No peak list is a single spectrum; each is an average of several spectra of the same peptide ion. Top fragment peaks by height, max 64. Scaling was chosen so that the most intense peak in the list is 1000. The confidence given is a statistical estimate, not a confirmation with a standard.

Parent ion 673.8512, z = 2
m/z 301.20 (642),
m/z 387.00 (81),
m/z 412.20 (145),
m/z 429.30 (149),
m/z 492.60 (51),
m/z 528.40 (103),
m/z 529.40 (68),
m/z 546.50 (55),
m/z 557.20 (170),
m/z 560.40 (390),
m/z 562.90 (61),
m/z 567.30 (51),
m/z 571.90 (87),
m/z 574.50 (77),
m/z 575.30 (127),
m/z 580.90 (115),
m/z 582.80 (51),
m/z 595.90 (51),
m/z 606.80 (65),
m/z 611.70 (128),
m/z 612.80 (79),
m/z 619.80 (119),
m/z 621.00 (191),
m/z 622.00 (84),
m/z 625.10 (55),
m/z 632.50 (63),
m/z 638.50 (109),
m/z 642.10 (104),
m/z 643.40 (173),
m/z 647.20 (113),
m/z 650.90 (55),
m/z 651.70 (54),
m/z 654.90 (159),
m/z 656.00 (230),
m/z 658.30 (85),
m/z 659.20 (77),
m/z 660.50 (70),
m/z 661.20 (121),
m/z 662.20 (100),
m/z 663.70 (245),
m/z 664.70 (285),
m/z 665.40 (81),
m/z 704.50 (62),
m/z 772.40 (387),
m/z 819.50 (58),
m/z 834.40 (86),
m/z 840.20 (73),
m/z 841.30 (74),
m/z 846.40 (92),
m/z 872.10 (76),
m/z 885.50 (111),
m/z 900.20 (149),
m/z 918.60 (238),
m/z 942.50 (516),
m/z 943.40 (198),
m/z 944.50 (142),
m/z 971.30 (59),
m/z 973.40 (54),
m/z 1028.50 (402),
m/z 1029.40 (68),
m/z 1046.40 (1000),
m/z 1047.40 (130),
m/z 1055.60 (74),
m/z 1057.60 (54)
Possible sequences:
* GFSIGIEDVQPGK - 99%
Mods: none
Elemental formula: C60H95N15O20
Theoretical neutral mass: 1345.6878 Da
Share of listed intensity explained: 50%
Bond coverage: 9 of 12
Order not shown by the fragments: G1-F2, P11-K13
Explained peaks: 1046.40: b10+, 301.20: y3+, 942.50: y9+, 1028.50: b10-H2O+, 772.40: y7+, 918.60: b9+, 943.40: y9+ isotope, 643.40: y6+, 429.30: y4+, 412.20: y4-NH3+, 1047.40: b10+ isotope, 575.30: b6+, 885.50: y8+, 528.40: y5+, 571.90: y11++, 387.00: y7++, 1055.60: y10+, 1029.40: b10-H2O+ isotope, 704.50: b7+, 819.50: b8+

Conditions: In terms of species, the sample is from Schizosaccharomyces pombe. Fragmentation: CID. Fragment m/z values are accurate only to about 0.5.